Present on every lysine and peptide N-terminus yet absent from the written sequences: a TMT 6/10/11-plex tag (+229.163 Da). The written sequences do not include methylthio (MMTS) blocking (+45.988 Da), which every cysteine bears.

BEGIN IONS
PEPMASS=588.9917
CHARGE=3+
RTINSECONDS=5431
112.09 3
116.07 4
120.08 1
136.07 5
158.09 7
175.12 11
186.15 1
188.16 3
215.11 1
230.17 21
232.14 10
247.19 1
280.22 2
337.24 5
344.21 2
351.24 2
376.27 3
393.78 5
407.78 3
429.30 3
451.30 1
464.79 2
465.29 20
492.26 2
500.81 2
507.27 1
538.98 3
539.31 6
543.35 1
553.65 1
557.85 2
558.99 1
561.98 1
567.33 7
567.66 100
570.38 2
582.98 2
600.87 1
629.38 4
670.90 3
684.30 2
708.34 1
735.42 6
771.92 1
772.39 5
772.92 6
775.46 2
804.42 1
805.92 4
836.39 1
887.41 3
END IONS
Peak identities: 112.09 = immonium R-NH3 | 158.09 = y1-NH3 | 175.12 = y1 | 215.11 = y2-NH3 | 230.17 = tag ion | 232.14 = y2 | 351.24 = b2++ | 407.78 = b3++ | 465.29 = b4++ | 500.81 = b5++ | 567.66 = precursor-CH4SO+++ | 582.98 = precursor-H2O+++ | 600.87 = b7++ | 629.38 = b8++ | 772.39 = y8-CH4SO | 836.39 = y8 | 887.41 = y9-CH4SO
Interpretation: KNIDALSGM[+15.9949]EGR - 99%
Chemical formula: C68[13C]8H131N19[15N]2O24S | Calculated mass: 1763.9606 Da | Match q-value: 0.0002 | Neutral mass: 1763.953 Da | Order not fixed by the main ion series: K1-N2, L6-S7, M9-E10

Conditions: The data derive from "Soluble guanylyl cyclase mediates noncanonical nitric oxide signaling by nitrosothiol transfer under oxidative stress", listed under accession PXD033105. Organisms in this study: Mus musculus and Rattus norvegicus. The protease used was trypsin. Note that the instrument was Q Exactive HF.